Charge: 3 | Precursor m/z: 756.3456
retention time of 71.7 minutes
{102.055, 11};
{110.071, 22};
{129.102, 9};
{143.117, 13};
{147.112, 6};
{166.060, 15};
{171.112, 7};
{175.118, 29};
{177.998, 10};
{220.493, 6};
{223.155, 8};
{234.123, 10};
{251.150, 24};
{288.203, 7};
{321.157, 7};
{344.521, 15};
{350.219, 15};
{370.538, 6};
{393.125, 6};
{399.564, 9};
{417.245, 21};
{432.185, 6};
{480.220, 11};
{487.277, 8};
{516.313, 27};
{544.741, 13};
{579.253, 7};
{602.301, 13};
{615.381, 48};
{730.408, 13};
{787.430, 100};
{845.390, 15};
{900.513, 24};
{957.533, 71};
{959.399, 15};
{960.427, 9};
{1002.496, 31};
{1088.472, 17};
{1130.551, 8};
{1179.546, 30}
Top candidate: LHVHDENNEC[+119.0041]GIGDVVEIR
Match probability: 0.90
PTMs: cysteinylation on C10
Theoretical neutral mass: 2266.0107 Da
Mass error: +1.9 ppm
Backbone bonds with an ion: 16 of 18
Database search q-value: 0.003
Measured neutral mass: 2266.015 Da
Order not shown by the fragments: L1-H2, E6-N7
Peak labels:
{102.055, 11} <imm(E)>;
{110.071, 22} <imm(H)>;
{129.102, 9} <?>;
{143.117, 13} <int GI-CO>;
{147.112, 6} <?>;
{166.060, 15} <?>;
{171.112, 7} <int GI>;
{175.118, 29} <y1>;
{177.998, 10} <?>;
{220.493, 6} <?>;
{223.155, 8} <a2>;
{234.123, 10} <?>;
{251.150, 24} <b2>;
{288.203, 7} <y2>;
{321.157, 7} <?>;
{344.521, 15} <?>;
{350.219, 15} <b3>;
{370.538, 6} <?>;
{393.125, 6} <int C[+119.0041]GI>;
{399.564, 9} <?>;
{417.245, 21} <y3>;
{432.185, 6} <?>;
{480.220, 11} <b8^2>;
{487.277, 8} <b4>;
{516.313, 27} <y4>;
{544.741, 13} <b9^2>;
{579.253, 7} <?>;
{602.301, 13} <b5>;
{615.381, 48} <y5>;
{730.408, 13} <y6>;
{787.430, 100} <y7>;
{845.390, 15} <b7>;
{900.513, 24} <y8>;
{957.533, 71} <y9>;
{959.399, 15} <y16^2>;
{960.427, 9} <?>;
{1002.496, 31} <?>;
{1088.472, 17} <b9>;
{1130.551, 8} <?>;
{1179.546, 30} <y10>

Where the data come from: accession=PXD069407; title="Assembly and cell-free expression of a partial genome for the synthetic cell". A multicistronic plasmid carrying several genes relevant to a synthetic cell, forming a partial minimal genome, was expressed in the recombinant PURE cell-free system. Experimental condition: material: cell-free expression reaction (PURE system); time: 16 h at 37 °C; extract: tryptic digest. Protein digestion was performed with trypsin. The spectra were recorded on Q Exactive.